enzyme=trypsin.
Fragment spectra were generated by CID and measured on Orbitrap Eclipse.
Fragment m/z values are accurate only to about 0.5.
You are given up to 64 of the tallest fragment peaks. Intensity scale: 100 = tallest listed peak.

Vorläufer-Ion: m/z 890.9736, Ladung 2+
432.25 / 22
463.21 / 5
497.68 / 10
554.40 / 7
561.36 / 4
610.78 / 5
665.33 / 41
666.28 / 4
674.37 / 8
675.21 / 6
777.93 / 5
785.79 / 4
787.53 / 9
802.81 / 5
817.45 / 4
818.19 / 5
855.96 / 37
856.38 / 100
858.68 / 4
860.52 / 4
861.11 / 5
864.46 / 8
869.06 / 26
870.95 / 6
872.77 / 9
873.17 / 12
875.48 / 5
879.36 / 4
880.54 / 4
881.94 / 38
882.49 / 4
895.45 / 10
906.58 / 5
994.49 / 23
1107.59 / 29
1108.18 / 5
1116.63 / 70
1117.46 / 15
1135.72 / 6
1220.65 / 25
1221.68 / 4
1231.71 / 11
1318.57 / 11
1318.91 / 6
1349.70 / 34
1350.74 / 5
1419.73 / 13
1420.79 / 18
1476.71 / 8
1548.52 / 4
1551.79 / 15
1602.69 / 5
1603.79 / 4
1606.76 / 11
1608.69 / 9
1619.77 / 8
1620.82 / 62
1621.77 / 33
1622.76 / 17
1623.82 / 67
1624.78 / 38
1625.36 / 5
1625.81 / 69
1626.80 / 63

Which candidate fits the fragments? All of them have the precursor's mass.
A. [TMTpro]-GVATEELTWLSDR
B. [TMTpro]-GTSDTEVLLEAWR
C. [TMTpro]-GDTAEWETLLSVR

Option B: [TMTpro]-GTSDTEVLLEAWR. Per candidate, the matched b and y ions number 2 for A, 17 for B and 5 for C.

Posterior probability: 99%
Fragment ions: 432.25 [y3] | 463.21 [b2] | 561.36 [y4] | 665.33 [b4] | 666.28 [b4 isotope] | 674.37 [y5] | 787.53 [y6] | 881.94 [p-H2O(2+)] | 895.45 [b6] | 994.49 [b7] | 1107.59 [b8] | 1116.63 [y9] | 1117.46 [y9 isotope] | 1220.65 [b9] | 1221.68 [b9 isotope] | 1231.71 [y10] | 1318.57 [y11] | 1349.70 [b10] | 1350.74 [b10 isotope] | 1419.73 [y12] | 1420.79 [b11] | 1606.76 [b12]